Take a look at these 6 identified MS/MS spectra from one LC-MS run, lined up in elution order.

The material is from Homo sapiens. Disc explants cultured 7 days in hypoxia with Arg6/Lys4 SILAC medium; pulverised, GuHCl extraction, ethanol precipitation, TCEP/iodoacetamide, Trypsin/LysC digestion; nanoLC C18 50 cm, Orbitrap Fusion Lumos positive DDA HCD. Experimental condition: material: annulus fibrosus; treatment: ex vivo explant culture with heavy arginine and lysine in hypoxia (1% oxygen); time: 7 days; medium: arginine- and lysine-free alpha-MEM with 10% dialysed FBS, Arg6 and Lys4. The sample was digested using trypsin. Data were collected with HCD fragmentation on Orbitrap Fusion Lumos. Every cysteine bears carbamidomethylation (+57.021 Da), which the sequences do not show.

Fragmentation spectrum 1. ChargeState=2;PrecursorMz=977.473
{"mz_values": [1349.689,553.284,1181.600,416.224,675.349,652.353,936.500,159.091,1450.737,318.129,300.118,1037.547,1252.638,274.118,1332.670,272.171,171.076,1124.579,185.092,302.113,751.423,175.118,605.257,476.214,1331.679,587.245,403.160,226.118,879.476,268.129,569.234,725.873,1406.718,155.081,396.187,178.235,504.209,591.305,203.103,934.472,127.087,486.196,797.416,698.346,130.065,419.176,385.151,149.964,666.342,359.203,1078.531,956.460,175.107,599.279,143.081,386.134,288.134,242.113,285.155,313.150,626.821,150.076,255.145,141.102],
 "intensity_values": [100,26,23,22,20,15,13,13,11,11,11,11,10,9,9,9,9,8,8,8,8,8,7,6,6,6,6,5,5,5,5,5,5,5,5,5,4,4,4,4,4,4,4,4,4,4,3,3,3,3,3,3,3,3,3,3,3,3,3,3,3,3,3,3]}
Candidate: TTDWTPAGSTGQVVHGSPR
Reliability: very high
Alternatives: none
Cleavages seen: 17 of 18; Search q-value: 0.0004; Order taken from the database: none
Interpreted peaks:
ion	m/z
W immonium	159.091
a2	175.107
y1	175.118
b2-18	185.092
b2	203.103
internal PAG	226.118
internal GSP	242.113
y2-17	255.145
y2	272.171
internal DW-28	274.118
internal GQV	285.155
internal WT	288.134
b3-18	300.118
internal DW	302.113
internal PAGS	313.150
b3	318.129
y3	359.203
internal TDW-18	385.151
internal TDW	403.160
y4	416.224
a4	476.214
b4-18	486.196
b4	504.209
y5	553.284
b5-18	587.245
y12^2	591.305
b5	605.257
y13^2	626.821
y6	652.353
y14-18^2	666.342
y14^2	675.349
y15^2	725.873
y7	751.423
y8	879.476
y9	936.500
y10	1037.547
y11	1124.579
y12	1181.600
y13	1252.638
y14-18	1331.679
y14-17	1332.670
y14	1349.689
y15	1450.737

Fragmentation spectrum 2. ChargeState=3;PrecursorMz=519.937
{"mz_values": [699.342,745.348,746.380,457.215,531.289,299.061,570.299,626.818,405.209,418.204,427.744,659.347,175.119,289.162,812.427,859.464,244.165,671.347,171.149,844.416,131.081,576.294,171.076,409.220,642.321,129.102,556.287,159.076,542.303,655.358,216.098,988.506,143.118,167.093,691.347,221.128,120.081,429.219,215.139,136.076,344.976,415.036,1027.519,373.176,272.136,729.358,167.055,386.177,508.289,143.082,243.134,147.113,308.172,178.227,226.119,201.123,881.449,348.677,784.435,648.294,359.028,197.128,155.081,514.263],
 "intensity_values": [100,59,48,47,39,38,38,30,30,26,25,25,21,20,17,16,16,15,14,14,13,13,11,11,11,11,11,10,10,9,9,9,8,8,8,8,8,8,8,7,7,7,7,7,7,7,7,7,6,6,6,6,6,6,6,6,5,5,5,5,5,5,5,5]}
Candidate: RDNALELSQLENR
Reliability: very high
Alternatives: none
Cleavages seen: 11 of 12; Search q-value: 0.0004; Order taken from the database: R1-D2
Interpreted peaks:
ion	m/z
y1	175.119
internal LS	201.123
internal LE-28	215.139
internal SQ	216.098
internal LE	243.134
b2	272.136
y2	289.162
b3	386.177
y3	418.204
a4	429.219
b4	457.215
b9^2	514.263
y4	531.289
a5	542.303
b5	570.299
b11-17^2	626.818
y5-17	642.321
y5	659.347
a6	671.347
b6	699.342
y6-17	729.358
y6	746.380
a7	784.435
b7	812.427
y7	859.464
b8-18	881.449
y8	988.506
b9	1027.519

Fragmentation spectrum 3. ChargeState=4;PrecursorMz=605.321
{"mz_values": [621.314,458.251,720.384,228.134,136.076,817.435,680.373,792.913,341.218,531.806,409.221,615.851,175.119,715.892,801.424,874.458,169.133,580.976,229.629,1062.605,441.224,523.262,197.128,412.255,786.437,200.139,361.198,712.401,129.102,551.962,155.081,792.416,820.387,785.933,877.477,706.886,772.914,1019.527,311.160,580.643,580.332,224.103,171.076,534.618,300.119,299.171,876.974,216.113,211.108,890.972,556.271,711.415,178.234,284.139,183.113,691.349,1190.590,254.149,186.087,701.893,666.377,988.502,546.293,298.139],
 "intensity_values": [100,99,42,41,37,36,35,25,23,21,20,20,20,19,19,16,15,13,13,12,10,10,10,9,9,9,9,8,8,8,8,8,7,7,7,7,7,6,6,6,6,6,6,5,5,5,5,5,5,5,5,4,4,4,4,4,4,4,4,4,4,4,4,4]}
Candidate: INLAKPRPGDPAEANGPVYPWR
Reliability: very high
Alternatives: none
Cleavages seen: 15 of 21; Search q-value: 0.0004; Order taken from the database: I1-N2, K5-D10
Interpreted peaks:
ion	m/z
Y immonium	136.076
internal PG	155.081
internal PV-28	169.133
y1	175.119
internal AN	186.087
internal PV	197.128
a2	200.139
b2-17	211.108
b2	228.134
y3^2	229.629
internal GPV	254.149
internal PW	284.139
internal PAE	298.139
internal NLA	299.171
y4^2	311.160
b3	341.218
y2	361.198
y6^2	409.221
b4	412.255
y3-17	441.224
y3	458.251
internal PRPGD	523.262
b10^2	531.806
b16^3	534.618
b11^2	580.332
b12^2	615.851
y4	621.314
b13^2	680.373
b14-18^2	706.886
b14^2	715.892
y5	720.384
b15^2	772.914
b16-18^2	792.416
b16-17^2	792.913
b16^2	801.424
y6	817.435
y7	874.458
b18-17^2	890.972
y8	988.502
b10	1062.605

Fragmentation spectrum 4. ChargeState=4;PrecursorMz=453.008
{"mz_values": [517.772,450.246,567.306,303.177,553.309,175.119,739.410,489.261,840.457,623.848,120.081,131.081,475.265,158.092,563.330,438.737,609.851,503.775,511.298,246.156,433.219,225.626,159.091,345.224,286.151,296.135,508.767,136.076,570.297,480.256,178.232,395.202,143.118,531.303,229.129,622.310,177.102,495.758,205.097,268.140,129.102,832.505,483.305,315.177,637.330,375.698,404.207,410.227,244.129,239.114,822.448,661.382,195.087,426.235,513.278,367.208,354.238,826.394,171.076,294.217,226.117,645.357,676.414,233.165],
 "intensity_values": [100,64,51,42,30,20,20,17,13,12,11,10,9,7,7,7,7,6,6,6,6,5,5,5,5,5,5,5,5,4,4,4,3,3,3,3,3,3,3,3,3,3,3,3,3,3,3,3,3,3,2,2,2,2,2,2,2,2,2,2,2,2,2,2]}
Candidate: SARPVLDTHGVIIFGAR
Reliability: very high
Alternatives: none
Cleavages seen: 12 of 16; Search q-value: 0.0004; Order taken from the database: S1-R3, P4-V5, L6-D7
Interpreted peaks:
ion	m/z
F immonium	120.081
a2	131.081
b3^2	158.092
y1	175.119
internal FG-28	177.102
internal HG	195.087
internal FG	205.097
y4^2	225.626
y2-17	229.129
internal TH	239.114
y2	246.156
y3-17	286.151
internal THG	296.135
y3	303.177
b3	315.177
b4-17	395.202
y4-17	433.219
y4	450.246
b9-18^2	480.256
a5	483.305
b9^2	489.261
b10-18^2	508.767
b5	511.298
b10^2	517.772
y5	563.330
b11^2	567.306
b12^2	623.848
y6	676.414
b7	739.410
b8-18	822.448
y8	832.505
b8	840.457

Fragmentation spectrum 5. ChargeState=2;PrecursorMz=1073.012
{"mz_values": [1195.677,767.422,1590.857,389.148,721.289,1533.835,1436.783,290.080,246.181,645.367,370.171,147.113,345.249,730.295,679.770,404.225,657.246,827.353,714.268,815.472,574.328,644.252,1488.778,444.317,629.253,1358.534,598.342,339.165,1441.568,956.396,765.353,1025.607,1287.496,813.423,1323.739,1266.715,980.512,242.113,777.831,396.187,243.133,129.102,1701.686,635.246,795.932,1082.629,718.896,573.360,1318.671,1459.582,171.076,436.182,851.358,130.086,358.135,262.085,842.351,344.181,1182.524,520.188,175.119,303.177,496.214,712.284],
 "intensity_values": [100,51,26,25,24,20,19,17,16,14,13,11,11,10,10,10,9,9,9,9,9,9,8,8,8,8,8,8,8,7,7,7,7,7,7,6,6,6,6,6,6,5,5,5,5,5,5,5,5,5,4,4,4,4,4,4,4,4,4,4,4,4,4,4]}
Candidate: CEVMHGIEDSEATLEVVVK
Reliability: very high
Alternatives: none
Cleavages seen: 15 of 18; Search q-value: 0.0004; Order taken from the database: C1-E2, D9-E11
Interpreted peaks:
ion	m/z
y1-18	129.102
y1-17	130.086
y1	147.113
y2	246.181
a2	262.085
b2	290.080
internal TLE	344.181
y3	345.249
b3	389.148
y4	444.317
b4	520.188
y5	573.360
a5	629.253
b11-18^2	635.246
b11^2	644.252
b5	657.246
b12^2	679.770
b6	714.268
b13-18^2	721.289
b13^2	730.295
b14-18^2	777.831
y15^2	813.423
b7	827.353
b15-18^2	842.351
b15^2	851.358
b8	956.396
b11	1287.496
y12	1318.671
b12	1358.534
b13-18	1441.568
b13	1459.582
y14	1488.778

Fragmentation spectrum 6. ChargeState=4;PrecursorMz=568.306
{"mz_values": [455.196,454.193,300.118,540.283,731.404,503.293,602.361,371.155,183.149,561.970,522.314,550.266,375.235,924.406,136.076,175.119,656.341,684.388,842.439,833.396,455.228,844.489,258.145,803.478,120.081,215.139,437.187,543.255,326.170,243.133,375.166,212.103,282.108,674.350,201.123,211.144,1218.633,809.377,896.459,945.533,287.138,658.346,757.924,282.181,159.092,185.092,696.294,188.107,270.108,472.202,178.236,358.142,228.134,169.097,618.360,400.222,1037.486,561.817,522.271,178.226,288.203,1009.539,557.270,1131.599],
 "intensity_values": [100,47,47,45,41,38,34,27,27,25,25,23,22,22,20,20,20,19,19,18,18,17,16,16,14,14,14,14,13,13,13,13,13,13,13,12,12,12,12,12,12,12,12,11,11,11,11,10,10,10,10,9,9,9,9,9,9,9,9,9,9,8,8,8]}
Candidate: VSLPNYPAIPSDATLEVQSLR
Reliability: very high
Alternatives: none
Cleavages seen: 13 of 20; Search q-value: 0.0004; Order taken from the database: V1-Y6, P7-A8, D12-A13
Interpreted peaks:
ion	m/z
Y immonium	136.076
b2-18	169.097
y1	175.119
internal PSD-18	282.108
b3-18	282.181
y2	288.203
internal PSD	300.118
internal PSDA	371.155
internal PNY	375.166
y3	375.235
internal PSDAT	472.202
y4	503.293
internal PNYPA	543.255
y5	602.361
b6-18	656.341
y12^2	658.346
b6	674.350
y6	731.404
b8	842.439
y7	844.489
y8	945.533
y10	1131.599
y11	1218.633